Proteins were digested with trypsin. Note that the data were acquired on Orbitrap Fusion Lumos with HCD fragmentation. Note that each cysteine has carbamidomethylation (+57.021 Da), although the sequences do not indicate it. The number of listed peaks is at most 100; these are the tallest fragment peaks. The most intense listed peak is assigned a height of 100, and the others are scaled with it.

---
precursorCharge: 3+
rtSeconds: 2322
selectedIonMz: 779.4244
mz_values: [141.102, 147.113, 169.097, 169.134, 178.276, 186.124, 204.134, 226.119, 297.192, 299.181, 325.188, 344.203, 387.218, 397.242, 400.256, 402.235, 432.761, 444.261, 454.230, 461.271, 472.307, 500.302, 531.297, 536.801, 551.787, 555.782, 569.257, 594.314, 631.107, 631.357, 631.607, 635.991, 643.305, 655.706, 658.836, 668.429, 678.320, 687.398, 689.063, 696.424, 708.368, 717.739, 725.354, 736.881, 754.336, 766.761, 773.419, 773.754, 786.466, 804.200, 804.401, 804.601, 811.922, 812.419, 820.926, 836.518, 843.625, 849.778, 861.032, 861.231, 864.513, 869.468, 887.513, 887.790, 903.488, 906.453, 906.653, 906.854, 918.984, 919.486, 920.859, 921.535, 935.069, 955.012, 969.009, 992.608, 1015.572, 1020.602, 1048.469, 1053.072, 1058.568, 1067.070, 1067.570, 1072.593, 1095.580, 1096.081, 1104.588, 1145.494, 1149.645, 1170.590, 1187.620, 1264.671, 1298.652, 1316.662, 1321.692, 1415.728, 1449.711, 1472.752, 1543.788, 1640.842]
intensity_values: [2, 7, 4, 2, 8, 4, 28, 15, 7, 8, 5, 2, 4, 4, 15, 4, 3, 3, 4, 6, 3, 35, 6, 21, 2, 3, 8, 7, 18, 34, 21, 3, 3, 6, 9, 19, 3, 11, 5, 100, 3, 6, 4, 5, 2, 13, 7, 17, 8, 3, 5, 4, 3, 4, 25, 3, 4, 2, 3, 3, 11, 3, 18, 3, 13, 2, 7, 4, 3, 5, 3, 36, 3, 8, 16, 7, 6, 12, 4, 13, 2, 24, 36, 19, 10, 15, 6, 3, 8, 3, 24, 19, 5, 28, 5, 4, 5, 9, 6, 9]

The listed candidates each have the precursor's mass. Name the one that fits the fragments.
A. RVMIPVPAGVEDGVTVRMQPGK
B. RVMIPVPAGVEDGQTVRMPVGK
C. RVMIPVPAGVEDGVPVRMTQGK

RVMIPVPAGVEDGQTVRMPVGK, candidate B. Matched fragment ions of the b and y series: 32 for A, 41 for B and 32 for C.

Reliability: 99%
Marked peaks:
y1 +K: 147.113
y2 +G: 204.134
y4 +PV: 400.256
y5 +M: 531.297
y6 +R: 687.398
y6++: 344.203
y7 +V: 786.466
y8 +T: 887.513
y8++: 444.261
y9 +Q: 1015.572
y10 +G: 1072.593
y10++: 536.801
y11 +D: 1187.620
y11++: 594.314
y12 +E: 1316.662
y12++: 658.836
y13 +V: 1415.728
y13++: 708.368
y14 +G: 1472.752
y14++: 736.881
y15 +A: 1543.788
y16 +P: 1640.842
y16++: 820.926
y18++ +PV: 918.984
b3 +RVM: 387.218
b4 +I: 500.302
b5++ +P: 299.181
b6 +V: 696.424
b7++ +P: 397.242
b8 +A: 864.513
b8++: 432.761
b9 +G: 921.535
b9++: 461.271
b10 +V: 1020.602
b11 +E: 1149.645
b12 +D: 1264.671
b13 +G: 1321.692
b17++: 903.488
b18++ +M: 969.009
b20++ +PV: 1067.070
b21++ +G: 1095.580
y2-H2O: 186.124
y11-NH3: 1170.590
y12-H2O: 1298.652
y16-H2O++: 811.922
y16-NH3++: 812.419
a4: 472.307
a6: 668.429
a8: 836.518
a10: 992.608
p-H2O+++: 773.419
p-NH3+++: 773.754
int. PA-CO: 141.102
int. PA: 169.097
int. PAG: 226.119
int. VPAG: 325.188
int. PAGVE: 454.230
int. PAGVED: 569.257
y18++ iso1: 919.486
b20++ iso1: 1067.570
b21++ iso1: 1096.081